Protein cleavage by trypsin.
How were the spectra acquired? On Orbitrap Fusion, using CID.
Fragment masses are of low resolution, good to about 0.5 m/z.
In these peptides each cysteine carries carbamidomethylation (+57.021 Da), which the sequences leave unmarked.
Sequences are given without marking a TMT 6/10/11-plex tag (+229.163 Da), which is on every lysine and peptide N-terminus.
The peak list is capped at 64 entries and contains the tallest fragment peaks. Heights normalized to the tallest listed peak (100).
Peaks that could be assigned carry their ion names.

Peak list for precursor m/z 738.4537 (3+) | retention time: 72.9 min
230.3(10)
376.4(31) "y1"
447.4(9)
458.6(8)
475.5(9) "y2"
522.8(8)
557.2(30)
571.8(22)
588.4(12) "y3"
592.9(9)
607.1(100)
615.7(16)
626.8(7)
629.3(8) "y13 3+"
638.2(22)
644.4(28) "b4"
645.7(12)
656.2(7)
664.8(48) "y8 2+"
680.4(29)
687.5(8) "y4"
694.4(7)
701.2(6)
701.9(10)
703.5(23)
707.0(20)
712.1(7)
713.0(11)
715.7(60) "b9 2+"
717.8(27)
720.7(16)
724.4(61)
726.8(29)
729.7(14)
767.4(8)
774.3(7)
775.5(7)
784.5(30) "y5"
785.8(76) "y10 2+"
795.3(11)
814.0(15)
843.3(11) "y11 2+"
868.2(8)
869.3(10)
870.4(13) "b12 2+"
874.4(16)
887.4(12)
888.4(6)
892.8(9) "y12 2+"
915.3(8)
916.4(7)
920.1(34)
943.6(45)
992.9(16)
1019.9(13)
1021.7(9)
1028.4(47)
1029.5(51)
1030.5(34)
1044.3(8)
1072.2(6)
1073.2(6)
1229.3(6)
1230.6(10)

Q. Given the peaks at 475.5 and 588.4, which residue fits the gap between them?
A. Here the gap is 112.9, a match for leucine or isoleucine (L/I) with its residue mass of 113.1.

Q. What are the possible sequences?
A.
#1 VTVDNQGEKPVLVK (confidence 99%)

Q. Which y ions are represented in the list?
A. y1, y2, y3, y4, y5, y8, y10, y11, y12 and y13.

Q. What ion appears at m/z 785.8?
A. mz=785.8; ion=y10 2+; description=the last 10 residues (NQGEKPVLVK), charge 2+

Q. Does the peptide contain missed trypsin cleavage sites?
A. No, none.